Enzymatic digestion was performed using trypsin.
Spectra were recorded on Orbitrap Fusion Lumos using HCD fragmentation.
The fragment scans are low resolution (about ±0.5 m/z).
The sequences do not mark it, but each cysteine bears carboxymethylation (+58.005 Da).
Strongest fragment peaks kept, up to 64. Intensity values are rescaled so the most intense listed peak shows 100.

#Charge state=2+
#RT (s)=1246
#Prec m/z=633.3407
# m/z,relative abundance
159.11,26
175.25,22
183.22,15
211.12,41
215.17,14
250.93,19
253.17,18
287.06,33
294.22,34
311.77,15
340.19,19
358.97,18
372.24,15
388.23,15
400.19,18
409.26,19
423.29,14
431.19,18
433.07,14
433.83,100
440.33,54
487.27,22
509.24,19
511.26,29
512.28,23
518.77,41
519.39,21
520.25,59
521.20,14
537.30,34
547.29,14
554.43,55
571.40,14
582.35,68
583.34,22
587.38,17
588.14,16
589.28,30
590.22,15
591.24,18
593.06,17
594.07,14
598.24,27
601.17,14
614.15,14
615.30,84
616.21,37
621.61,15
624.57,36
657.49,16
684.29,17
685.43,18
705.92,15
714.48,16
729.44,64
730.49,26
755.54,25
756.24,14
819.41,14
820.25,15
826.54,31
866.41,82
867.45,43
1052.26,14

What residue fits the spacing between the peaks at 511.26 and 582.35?
The gap is 71.09, which matches alanine (A), residue mass 71.04.

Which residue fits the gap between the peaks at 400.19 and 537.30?
The observed gap, 137.11, agrees with the residue mass of histidine (H), 137.06.

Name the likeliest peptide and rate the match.
SAAGIHFAAPPAR (99%)

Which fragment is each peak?
b(2) = 159.11, y(1) = 175.25, b(4) = 287.06, a(5) = 372.24, b(5) = 400.19, y(4)-NH3 = 423.29, y(8) 2+ = 433.83, y(4) = 440.33, y(5) = 511.26, y(10) 2+ = 518.77, b(6) = 537.30, y(11) 2+ = 554.43, y(6) = 582.35, y(6) iso1 = 583.34, p-H2O 2+ = 624.57, b(7) = 684.29, y(7) = 729.44, y(7) iso1 = 730.49, b(8) = 755.54, b(9) = 826.54, y(8) = 866.41, y(8) iso1 = 867.45

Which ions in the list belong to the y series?
y1, y4, y5, y6, y7, y8, y10 and y11.

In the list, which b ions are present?
b2, b4, b5, b6, b7, b8 and b9.